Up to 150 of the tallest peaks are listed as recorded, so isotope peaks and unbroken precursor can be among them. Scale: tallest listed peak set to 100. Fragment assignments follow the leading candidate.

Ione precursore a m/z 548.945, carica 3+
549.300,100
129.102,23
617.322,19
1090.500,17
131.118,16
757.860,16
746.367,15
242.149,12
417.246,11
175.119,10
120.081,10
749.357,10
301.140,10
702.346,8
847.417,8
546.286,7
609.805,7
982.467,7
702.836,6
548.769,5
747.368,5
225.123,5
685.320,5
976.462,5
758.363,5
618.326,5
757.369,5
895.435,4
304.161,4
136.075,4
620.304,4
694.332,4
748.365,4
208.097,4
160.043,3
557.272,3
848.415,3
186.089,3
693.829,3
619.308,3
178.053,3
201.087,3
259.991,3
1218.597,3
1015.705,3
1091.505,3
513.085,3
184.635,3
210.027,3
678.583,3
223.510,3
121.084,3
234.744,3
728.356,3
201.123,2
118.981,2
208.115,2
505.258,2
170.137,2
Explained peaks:
y1	175.12
int(QG)	186.09
int(EA)	201.09
b2-17	225.12
b2	242.15
y2	304.16
y3	417.25
y4	546.29
y10(2+)	609.81
y5	617.32
y5 isotope	618.33
y12-17(2+)	693.83
y12-17(2+) isotope	694.33
y12(2+)	702.35
y6-18	728.36
y6	746.37
y6 isotope	747.37
y6 2nd isotope	748.37
y13-18(2+)	757.37
y13-17(2+)	757.86
y13-17(2+) isotope	758.36
y7	847.42
y7 isotope	848.42
y8	976.46
y9	1090.50
y9 isotope	1091.51
y10	1218.60
Top hit: LQGQKNETEAELER 0.99
Modifications: none; Elemental formula: C67H113N21O27; Calculated monoisotopic mass: 1643.8115 Da; Explained intensity: 43%; Bond coverage: 11 of 13; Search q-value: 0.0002; Measured neutral mass: 1643.813 Da; Order taken from the database: L1-Q2, G3-Q4

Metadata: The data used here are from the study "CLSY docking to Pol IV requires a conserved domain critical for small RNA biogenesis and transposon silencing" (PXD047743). The sample material stems from Arabidopsis thaliana. Experimental condition: material: flowers, immunoprecipitated. enzyme=trypsin. Spectra were acquired on Q Exactive.